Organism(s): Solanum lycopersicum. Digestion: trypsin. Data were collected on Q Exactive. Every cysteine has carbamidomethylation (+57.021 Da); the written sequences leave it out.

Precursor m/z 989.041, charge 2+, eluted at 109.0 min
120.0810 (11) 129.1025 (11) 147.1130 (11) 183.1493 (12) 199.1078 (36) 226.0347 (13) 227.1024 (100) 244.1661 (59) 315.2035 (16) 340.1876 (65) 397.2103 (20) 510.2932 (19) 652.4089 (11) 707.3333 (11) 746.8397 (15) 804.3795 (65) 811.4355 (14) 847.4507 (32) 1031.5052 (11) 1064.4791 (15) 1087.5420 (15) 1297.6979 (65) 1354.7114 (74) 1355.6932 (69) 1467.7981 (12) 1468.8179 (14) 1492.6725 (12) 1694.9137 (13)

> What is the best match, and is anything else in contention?
LGLPELGPIEFYGYIAPK (0.99)

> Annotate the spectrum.
mz,ion
120.0810,Imm-F
129.1025,y1-18
147.1130,y1
244.1661,y2
315.2035,y3
340.1876,int LPE
397.2103,int GLPE
510.2932,b5
811.4355,y7
847.4507,y15^2
1087.5420,y9
1297.6979,y11
1354.7114,y12
1467.7981,y13